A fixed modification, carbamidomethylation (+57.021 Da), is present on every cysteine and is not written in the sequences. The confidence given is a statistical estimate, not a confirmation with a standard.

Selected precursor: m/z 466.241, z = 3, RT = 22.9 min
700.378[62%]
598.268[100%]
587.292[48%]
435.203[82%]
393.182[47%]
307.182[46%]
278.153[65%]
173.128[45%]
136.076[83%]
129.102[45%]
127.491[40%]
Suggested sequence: IRDAMLVYMER
Confidence: 90%
Intensity explained: 57% | Cleavages seen: 4 of 10 | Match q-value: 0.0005 | Protein: Sorting nexin/Vps5-like C-terminal domain-containing protein (H312_02974, A0A059EY26) | Location: 39-49 | Order taken from the database: I1-M5, M9-R11
Annotation: immonium Y = 136.08, y3 = 435.20, b5 = 587.29, y4 = 598.27, b6 = 700.38

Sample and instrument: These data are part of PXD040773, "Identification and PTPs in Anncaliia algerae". The sample was sourced from Anncaliia algerae. Experimental condition: material: purified polar tubes from germinated spores; extract: sequential extract: 2.5% SDS, then 2.5% SDS with 100 mM DTT. Peptides were generated by digestion with trypsin. The mass spectrometer used was Q Exactive HF, with HCD as the fragmentation method.